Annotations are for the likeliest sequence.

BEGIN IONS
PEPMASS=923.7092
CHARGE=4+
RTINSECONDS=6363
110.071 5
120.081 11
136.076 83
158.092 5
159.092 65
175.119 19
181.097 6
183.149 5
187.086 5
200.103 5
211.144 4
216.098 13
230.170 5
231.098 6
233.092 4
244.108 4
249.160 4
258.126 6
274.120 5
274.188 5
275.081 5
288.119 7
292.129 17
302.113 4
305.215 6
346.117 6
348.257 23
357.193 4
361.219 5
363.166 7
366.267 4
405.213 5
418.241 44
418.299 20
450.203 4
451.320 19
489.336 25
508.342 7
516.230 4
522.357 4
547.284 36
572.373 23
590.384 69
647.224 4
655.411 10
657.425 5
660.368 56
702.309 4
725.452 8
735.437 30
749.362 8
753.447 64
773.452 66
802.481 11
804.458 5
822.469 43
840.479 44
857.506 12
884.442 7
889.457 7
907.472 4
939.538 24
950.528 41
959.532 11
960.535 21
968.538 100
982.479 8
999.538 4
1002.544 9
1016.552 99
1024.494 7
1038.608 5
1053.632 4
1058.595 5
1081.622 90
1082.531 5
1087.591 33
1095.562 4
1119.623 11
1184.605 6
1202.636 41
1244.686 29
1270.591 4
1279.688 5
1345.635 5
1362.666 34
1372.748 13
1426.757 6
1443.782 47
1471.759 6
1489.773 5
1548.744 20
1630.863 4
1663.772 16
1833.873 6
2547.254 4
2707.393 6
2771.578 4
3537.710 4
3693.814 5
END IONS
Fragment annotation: y1 175.119, y2 274.188, y3 361.219, y4 418.241, y5 547.284, y6 660.368, y7 773.452, y8 959.532, y9 1016.552, y10 1087.591, b1 418.299, b2 489.336, b3 590.384, b4 753.447, b5 840.479, b6 968.538, b7 1081.622, b8 1244.686, b9 1372.748, b10 1443.782, y1-NH3 158.092, y11-NH3 1184.605, b3-H2O 572.373, b4-H2O 735.437, b5-H2O 822.469, b6-H2O 950.528, b10-NH3 1426.757, a4 725.452, a7 1053.632, int(QA) 200.103, int(SQ) 216.098, int(TE) 231.098, int(GW) 244.108, int(AW) 258.126, int(DW-CO) 274.120, int(C[Carbamidomethyl]N) 275.081, int(TEG) 288.119, int(YQ) 292.129, int(DW) 302.113, int(C[Carbamidomethyl]NA) 346.117, int(GWL) 357.193, int(YQA) 363.166, int(QLY) 405.213, imm. Y 136.076, imm. W 159.092, tag ion 305.215
Matches:
1. [TMTpro]-LATYSQLYQAWTEGLDWC[Carbamidomethyl]NAGWLLEGSVR, 0.99
Molecular formula: C162[13C]7H248N40[15N]2O49S
Calculated mass: 3690.8102 Da
Matched intensity: 74%
Backbone bonds with an ion: 20 of 28
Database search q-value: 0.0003
Protein: Hyaluronan and proteoglycan link protein 2 (Hapln2, Q9ESM2)
Taxon: Rattus norvegicus
Observed mass: 3690.808 Da
Residues the ladder does not order: W11-N19

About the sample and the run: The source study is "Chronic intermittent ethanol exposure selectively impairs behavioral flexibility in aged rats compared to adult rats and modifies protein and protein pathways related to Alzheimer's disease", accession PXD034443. This sample is of Rattus norvegicus origin. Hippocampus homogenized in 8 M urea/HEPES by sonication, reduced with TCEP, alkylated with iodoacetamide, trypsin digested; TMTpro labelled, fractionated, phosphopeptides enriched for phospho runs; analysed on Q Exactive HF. Sample details: material: hippocampus; time: aged (70 weeks old at start); tmt mix: ethanol gavage and water gavage rats; fraction: 15. The proteins had been digested by trypsin. MS used: Q Exactive HF.